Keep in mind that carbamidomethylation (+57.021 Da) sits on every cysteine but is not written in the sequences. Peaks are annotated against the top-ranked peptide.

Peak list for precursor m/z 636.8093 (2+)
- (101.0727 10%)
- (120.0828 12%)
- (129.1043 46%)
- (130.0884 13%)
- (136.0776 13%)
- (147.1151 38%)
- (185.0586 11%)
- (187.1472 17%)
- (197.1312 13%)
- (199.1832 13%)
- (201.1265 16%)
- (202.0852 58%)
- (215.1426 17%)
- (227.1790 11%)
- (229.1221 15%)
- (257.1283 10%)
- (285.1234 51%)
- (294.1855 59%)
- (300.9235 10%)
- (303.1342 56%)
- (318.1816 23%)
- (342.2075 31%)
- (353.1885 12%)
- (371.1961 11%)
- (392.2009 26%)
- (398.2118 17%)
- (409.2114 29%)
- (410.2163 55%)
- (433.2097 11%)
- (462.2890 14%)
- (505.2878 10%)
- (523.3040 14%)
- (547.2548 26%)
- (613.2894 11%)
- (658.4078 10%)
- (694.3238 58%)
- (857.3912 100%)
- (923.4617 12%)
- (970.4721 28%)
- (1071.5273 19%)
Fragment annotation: 147.1151 is y1; 318.1816 is y3; 433.2097 is y4; 547.2548 is y5; 694.3238 is y6; 857.3912 is y7; 970.4721 is y8; 1071.5273 is y9; 202.0852 is b2; 303.1342 is b3; 129.1043 is y1-18; 130.0884 is y1-17; 185.0586 is b2-17; 285.1234 is b3-18; 398.2118 is b4-18; 187.1472 is internal TL-28; 197.1312 is internal TL-18; 215.1426 is internal TL; 120.0828 is F immonium; 136.0776 is Y immonium
Peptide matches:
#1 SNTLYFNN(deam)GNK, probability 0.98
Mods: deamidation on N8
Formula: C55H81N15O20
Monoisotopic mass: 1271.5782 Da
Precursor error: +20.3 ppm
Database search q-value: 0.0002
Precursor neutral mass: 1271.604 Da

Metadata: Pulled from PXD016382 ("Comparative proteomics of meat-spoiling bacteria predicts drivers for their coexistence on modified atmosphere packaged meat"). Recorded for this sample: material: bacterial cells; medium: meat simulation medium; time: exponential growth phase. enzyme=trypsin. Spectra from Q Exactive HF-X, fragmentation method HCD.